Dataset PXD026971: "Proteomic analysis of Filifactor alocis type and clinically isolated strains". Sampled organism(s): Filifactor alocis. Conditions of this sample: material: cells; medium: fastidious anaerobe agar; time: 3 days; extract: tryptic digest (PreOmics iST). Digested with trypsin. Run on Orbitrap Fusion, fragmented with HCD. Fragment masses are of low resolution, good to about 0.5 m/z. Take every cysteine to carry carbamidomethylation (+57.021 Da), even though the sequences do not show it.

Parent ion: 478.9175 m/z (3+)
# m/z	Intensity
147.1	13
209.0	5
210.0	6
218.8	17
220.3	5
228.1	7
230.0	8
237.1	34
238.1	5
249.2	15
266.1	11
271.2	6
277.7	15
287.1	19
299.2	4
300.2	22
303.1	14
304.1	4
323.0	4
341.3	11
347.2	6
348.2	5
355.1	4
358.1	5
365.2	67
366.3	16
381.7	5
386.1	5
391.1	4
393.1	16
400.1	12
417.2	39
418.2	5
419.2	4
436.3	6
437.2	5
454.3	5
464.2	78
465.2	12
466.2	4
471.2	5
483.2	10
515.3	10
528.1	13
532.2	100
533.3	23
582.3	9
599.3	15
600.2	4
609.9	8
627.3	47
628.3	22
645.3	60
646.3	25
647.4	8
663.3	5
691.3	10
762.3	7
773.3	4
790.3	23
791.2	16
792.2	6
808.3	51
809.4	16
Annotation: 532.2: y5, 464.2: b4, 365.2: b3, 645.3: y6, 808.3: y7, 627.3: b5, 417.2: y4, 237.1: b2, 646.3: y6 iso1, 533.3: y5 iso1, 790.3: b6, 628.3: b5 iso1, 366.3: b3 iso1, 809.4: y7 iso1, 599.3: a5, 303.1: y3, 147.1: y1, 465.2: b4 iso1, 228.1: y2-H2O, 347.2: b3-H2O, 418.2: y4 iso1, 773.3: b6-NH3
Peptide candidates:
1) VHQVYYIDNGVK	99%
Modified residues: none | Calculated monoisotopic mass: 1433.7303 Da | Mass error: +0.2 ppm | Matched intensity: 66% | Cleavages seen: 9 of 11 | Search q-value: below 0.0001 | From protein: Copper amine oxidase-like N-terminal domain-containing protein (HMPREF0389_01643, D6GU53) | Species: Filifactor alocis | Measured neutral mass: 1433.731 Da